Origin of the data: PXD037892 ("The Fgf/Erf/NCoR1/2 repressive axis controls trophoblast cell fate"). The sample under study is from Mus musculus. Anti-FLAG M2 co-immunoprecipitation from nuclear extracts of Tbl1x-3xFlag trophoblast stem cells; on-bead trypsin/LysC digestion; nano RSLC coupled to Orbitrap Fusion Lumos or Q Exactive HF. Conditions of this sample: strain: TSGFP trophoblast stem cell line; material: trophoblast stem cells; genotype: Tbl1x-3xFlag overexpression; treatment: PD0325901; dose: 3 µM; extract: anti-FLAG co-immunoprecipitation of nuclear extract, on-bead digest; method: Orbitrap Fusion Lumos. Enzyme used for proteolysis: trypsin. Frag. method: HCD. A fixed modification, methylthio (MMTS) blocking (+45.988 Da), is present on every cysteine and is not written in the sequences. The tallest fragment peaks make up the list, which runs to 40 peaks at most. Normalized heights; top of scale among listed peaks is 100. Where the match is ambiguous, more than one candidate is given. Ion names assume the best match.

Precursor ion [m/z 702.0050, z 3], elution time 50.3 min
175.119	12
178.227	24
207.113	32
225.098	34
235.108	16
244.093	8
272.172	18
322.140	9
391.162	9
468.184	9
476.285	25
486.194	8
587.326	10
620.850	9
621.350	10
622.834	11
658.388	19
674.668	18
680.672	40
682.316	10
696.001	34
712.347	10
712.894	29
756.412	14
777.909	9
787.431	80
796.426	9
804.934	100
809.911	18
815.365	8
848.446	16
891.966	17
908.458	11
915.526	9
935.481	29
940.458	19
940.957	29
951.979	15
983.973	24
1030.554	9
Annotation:
y1: 175.119
b2: 225.098
int(M[Oxidation]DK): 391.162
b5-H2O: 468.184
y4: 476.285
b5: 486.194
prec-CH4SO+++: 680.672
b7: 682.316
prec-H2O+++: 696.001
y15-CH4SO++: 777.909
y7: 787.431
y15++: 809.911
y18-CH4SO++: 908.458
y8: 915.526
y18++: 940.458
y18++ M+1: 940.957
y19-CH4SO++: 951.979
y19++: 983.973
y9: 1030.554
Putative IDs:
#1 HSSSSPVSGTM[Oxidation]DKPVDLSTR (prob. 90%)
Modifications: oxidation on M11; Cleavages seen: 9 of 19; Protein: E3 SUMO-protein ligase RanBP2 (Ranbp2, Q9ERU9); Position in protein: 2637-2656; Organism: Mus musculus